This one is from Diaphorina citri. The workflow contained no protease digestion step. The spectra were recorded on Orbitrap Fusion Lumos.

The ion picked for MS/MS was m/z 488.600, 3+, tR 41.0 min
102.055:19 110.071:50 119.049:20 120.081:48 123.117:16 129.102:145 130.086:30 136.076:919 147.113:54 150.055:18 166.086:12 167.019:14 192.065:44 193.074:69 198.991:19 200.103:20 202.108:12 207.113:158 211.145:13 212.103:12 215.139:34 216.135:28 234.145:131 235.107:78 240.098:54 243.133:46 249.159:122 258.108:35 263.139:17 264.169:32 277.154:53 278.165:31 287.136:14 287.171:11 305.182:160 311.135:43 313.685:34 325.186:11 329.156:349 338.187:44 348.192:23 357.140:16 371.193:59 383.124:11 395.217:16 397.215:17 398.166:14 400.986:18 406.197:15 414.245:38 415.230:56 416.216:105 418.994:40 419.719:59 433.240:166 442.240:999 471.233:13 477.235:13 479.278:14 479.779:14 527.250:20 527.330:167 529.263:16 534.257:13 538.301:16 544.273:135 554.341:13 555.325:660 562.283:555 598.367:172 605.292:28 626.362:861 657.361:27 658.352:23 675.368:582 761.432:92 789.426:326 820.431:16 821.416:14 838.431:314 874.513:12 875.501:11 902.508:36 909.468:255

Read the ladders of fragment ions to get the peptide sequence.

Precursor m/z 488.600, charge 3+, neutral mass 1462.778 Da.

For the y series, read from the C-terminus and start from water plus a proton (19.018):
y1 147.113: +128.095 = K
y2 234.145: +87.032 = S
y3 305.182: +71.037 = A
y4 433.240: +128.058 = Q
y5 562.283: +129.043 = E
y6 675.368: +113.085 = L/I
y7 838.431: +163.063 = Y
y8 909.468: +71.037 = A
What is left from the last y ion to MH+: 554.32 = a gap, not read here

From a start of one proton (1.007), the b ions read from the N-terminal end:
b 329.156: +328.149 = a gap, not read here
b 442.240: +113.084 = L/I
b 555.325: +113.085 = L/I
b 626.362: +71.037 = A
b 789.426: +163.064 = Y
b 902.508: +113.082 = L/I

Result: {328.149}LLAYLEQASK, incomplete where a mass is shown. L = Leu or Ile.

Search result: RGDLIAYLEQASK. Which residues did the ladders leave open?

Gap 328.149 -> RGD (328.150)
The peptide's calculated mass is 1462.778 Da.

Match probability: 0.99
Annotated peaks: Imm-E = 102.055; y1-H2O = 129.102; y1-NH3 = 130.086; Imm-Y = 136.076; y1 = 147.113; internal QA = 200.103; internal AY-CO = 207.113; internal LE-CO = 215.139; y2-H2O = 216.135; y2 = 234.145; internal AY = 235.107; internal EQ-H2O = 240.098; internal LE = 243.133; internal YL-CO = 249.159; internal EQ = 258.108; internal YL = 277.154; b5 2+ = 278.165; internal QAS = 287.136; y3-H2O = 287.171; y3 = 305.182; b6 2+ = 313.685; b3 = 329.156; y6 2+ = 338.187; internal IAY = 348.192; internal LEQ = 371.193; b7 2+ = 395.217; internal YLE = 406.197; a4 = 414.245; y4-H2O = 415.230; y4-NH3 = 416.216; y7 2+ = 419.719; y4 = 433.240; b4 = 442.240; internal AYLE = 477.235; a5 = 527.330; internal YLEQ = 534.257; b5-NH3 = 538.301; y5-H2O = 544.273; b5 = 555.325; y5 = 562.283; a6 = 598.367; b6 = 626.362; y6-H2O = 657.361; y6 = 675.368; a7 = 761.432; b7 = 789.426; y7 = 838.431; a8 = 874.513; b8 = 902.508; y8 = 909.468